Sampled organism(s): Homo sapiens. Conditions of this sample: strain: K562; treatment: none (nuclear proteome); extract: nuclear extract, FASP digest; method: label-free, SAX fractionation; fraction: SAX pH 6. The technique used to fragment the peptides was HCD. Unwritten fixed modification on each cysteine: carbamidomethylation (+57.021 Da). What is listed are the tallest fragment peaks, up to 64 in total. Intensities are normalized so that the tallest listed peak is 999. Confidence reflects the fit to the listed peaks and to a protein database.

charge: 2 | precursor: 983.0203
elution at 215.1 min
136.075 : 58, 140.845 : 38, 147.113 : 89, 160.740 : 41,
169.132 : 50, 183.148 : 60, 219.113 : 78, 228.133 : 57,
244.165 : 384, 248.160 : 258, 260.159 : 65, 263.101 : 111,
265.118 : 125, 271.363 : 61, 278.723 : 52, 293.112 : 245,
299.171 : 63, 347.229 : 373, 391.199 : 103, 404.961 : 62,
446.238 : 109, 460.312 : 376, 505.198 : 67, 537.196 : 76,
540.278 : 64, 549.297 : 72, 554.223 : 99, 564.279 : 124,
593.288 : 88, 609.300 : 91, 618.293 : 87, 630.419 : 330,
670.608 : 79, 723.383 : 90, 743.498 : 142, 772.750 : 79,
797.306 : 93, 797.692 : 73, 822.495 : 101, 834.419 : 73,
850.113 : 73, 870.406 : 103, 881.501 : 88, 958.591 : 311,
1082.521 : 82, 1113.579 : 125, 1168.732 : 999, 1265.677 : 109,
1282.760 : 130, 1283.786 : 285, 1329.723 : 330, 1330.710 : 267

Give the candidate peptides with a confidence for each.
EYFDQNPISQIGIIVTK
Confidence in the match: very high

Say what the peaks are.
immonium Y (136.075); y1 (147.113); y2 (248.160); internal-FD (263.101); a2 (265.118); b2 (293.112); internal-QIG (299.171); y3 (347.229); y4 (460.312); b4-H2O (537.196); internal-YFDQ (554.223); y6 (630.419); y7 (743.498); b6 (797.306); y9 (958.591); y11 (1168.732); y12 (1282.760)

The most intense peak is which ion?
What appears at m/z 1168.732 is y11, namely the last 11 residues (PISQIGIIVTK), charge 1+.

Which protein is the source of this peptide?
General transcription factor IIH subunit 2-like protein (GTF2H2C, Q6P1K8), residues 94 to 110 (other genes whose proteins hold it: 1).